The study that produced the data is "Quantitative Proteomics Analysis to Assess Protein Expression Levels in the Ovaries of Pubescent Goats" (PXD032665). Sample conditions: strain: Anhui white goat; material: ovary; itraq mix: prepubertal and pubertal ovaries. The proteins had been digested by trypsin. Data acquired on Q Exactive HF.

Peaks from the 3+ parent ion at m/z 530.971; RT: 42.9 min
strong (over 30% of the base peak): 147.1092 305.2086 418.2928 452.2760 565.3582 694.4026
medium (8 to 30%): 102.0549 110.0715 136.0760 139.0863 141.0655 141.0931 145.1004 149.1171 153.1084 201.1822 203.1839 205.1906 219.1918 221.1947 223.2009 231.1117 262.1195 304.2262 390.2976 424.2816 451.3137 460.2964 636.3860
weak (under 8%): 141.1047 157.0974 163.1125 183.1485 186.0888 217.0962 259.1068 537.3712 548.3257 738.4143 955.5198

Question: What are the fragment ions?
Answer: 452.28 b(1); 565.36 b(2); 694.40 b(3); 305.21 tag ion; 451.31 y(1); 102.05 imm E; 424.28 a(1); 636.39 y(3); 537.37 a(2); 955.52 b(5); 548.33 y(2)-NH3

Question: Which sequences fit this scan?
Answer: [iTRAQ8plex]-FIEFNANK[iTRAQ8plex]
Chance of being right: 0.95